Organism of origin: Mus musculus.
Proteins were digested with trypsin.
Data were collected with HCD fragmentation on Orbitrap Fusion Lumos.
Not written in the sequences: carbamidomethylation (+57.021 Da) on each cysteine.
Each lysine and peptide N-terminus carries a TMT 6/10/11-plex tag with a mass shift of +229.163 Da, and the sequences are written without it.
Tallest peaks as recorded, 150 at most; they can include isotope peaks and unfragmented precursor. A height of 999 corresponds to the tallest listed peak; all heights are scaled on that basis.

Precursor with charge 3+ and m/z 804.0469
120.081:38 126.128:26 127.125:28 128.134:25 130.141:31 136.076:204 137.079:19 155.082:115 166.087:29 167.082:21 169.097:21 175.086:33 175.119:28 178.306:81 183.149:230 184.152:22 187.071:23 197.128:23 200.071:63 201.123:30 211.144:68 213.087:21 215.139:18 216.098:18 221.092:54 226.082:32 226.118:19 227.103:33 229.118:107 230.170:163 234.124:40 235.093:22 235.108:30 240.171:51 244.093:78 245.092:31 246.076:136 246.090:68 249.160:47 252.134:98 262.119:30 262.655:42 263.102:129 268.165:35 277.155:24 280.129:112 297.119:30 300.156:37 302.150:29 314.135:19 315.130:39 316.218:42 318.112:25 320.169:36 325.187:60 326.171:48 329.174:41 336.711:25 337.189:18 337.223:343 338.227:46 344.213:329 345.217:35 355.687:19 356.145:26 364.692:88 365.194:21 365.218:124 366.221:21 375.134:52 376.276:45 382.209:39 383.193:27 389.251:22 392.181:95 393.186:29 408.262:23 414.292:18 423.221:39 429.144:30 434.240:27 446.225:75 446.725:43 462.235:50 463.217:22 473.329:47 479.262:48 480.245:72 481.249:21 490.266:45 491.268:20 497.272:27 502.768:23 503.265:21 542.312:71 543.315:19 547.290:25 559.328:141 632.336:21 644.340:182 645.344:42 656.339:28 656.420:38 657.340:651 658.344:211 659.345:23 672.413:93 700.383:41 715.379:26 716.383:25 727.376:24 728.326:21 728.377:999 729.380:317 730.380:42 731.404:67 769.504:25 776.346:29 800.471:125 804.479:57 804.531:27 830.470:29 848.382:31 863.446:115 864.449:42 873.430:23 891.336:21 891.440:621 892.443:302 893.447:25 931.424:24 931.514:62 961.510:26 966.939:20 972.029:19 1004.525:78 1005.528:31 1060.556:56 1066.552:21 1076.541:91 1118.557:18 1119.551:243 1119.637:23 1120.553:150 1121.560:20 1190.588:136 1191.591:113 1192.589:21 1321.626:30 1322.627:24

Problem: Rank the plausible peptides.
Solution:
  NPTDAYLDAMMNEAPGPINF 99%

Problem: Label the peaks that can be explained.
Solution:
- b5, 728.38
- b4, 657.34
- b6, 891.44
- b1, 344.21
- b5 M+1, 729.38
- b6 M+1, 892.44
- b8, 1119.55
- int. PI-CO, 183.15
- b4 M+1, 658.34
- imm(Y), 136.08
- y6, 644.34
- intact tag, 230.17
- b8 M+1, 1120.55
- b9, 1190.59
- y2-NH3, 263.10
- int. PGPI, 365.22
- int. PG, 155.08
- a6, 863.45
- b9 M+1, 1191.59
- y2, 280.13
- int. LD, 229.12
- int. PGP, 252.13
- int. YLD, 392.18
- b7, 1004.53
- int. NE, 244.09
- b3, 542.31
- int. PI, 211.14
- int. MN, 246.09
- int. PIN, 325.19
- int. MNE, 375.13
- int. PGPIN, 479.26
- int. YL-CO, 249.16
- y4, 490.27
- a1, 316.22
- b5 M+2, 730.38
- a6 M+1, 864.45
- y6 M+1, 645.34
- a5, 700.38
- int. NEA, 315.13
- int. GPIN, 382.21
- imm(F), 120.08
- int. LDA, 300.16
- int. GPI, 268.17
- b1 M+1, 345.22
- int. NE-H2O, 226.08
- b7 M+1, 1005.53
- reporter ion, 130.14
- int. LD-CO, 201.12
- int. NEA-H2O, 297.12
- b10, 1321.63
- y2-H2O, 262.12
- int. AY, 235.11
- y1, 166.09
- int. YLD M+1, 393.19
- reporter ion, 127.13
- y7, 715.38
- reporter ion, 126.13
- reporter ion, 128.13
- y5, 547.29
- int. DAM, 318.11
- b6 M+2, 893.45
- b10 M+1, 1322.63
- int. YL, 277.16
- int. DA, 187.07
- b4 M+2, 659.35
- b6-H2O, 873.43
- int. DAYL, 463.22
- int. PI-CO M+1, 184.15
- int. AP, 169.10
- int. PGPI M+1, 366.22
- b9 M+2, 1192.59
- y4 M+1, 491.27
- b8 M+2, 1121.56
- imm(Y) M+1, 137.08
- int. APG, 226.12
- int. PTD, 314.14
- b3 M+1, 543.32
- int. NE-CO, 216.10